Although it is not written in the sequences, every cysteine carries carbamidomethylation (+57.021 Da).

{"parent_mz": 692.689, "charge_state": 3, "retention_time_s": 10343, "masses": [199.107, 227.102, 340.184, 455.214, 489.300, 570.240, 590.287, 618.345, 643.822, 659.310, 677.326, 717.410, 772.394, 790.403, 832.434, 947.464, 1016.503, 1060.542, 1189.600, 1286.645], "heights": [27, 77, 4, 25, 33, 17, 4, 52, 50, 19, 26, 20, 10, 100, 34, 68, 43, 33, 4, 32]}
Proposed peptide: KADFQSLPELDDVETQLK 99%
Modifications: none
Theoretical neutral mass: 2075.0423 Da
Matched intensity: 100%
Protein: Uncharacterized protein (PP_5467, A0A140FW16)
Position in protein: 256-273
Taxon: Pseudomonas putida
Precursor neutral mass: 2075.045 Da
Order not fixed by the main ion series: K1-Q5, T15-K18
Labelled peaks: 199.107 = int PE-CO; 227.102 = int PE; 340.184 = int LPE; 455.214 = int PELD; 489.300 = y4; 570.240 = int PELDD; 590.287 = b5; 618.345 = y5; 643.822 = y11^2+; 659.310 = b6-H2O; 677.326 = b6; 717.410 = y6; 772.394 = b7-H2O; 790.403 = b7; 832.434 = y7; 947.464 = y8; 1016.503 = b9; 1060.542 = y9; 1189.600 = y10; 1286.645 = y11

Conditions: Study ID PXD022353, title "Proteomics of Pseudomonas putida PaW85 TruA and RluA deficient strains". The sample material stems from Pseudomonas putida KT2440. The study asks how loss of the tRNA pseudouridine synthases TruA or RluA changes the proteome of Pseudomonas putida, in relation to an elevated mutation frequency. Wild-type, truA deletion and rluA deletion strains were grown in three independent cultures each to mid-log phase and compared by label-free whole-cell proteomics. The sample: strain: PaW85 (KT2440 isogenic); material: whole cells; genotype: wild type; medium: M9 glucose + casamino acids; time: mid-log phase. The digestion used trypsin. These spectra were measured on LTQ Orbitrap XL.